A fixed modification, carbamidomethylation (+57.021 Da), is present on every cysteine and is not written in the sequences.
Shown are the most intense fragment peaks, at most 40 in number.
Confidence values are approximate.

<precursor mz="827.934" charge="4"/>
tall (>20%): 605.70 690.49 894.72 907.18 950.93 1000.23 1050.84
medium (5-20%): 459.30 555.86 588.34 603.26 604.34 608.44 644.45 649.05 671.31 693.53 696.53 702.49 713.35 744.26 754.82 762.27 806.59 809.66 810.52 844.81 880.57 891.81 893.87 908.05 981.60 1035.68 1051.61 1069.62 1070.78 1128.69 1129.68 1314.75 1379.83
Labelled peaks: 459.30 y4, 588.34 y5 +E, 693.53 y11^2, 844.81 y14^2 +NST, 893.87 y15^2 +V, 1050.84 y18^2 +SIL, 713.35 b6, 555.86 b10^2, 605.70 b11^2 +V, 649.05 b12^2 +S, 762.27 b14^2 +IL, 950.93 y16^2 or b25^3
Candidate peptides:
- ARLDQELIGNVSILVNSTDRPDQWEVQGR 0.90
Modified residues: none
Elemental formula: C141H230N44O48
Share of listed intensity explained: 27%
Bond coverage: 9 of 28
Source protein: Large ribosomal subunit assembly factor BipA (bipA, U1FAX6)
Location: 347-375
Species: Cutibacterium granulosum

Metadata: The analysed material came from Cutibacterium granulosum DSM 20700. Digestion was done with trypsin. Acquired on Orbitrap Fusion Lumos with CID. Low-resolution MS/MS; allow 0.5 m/z on fragment masses.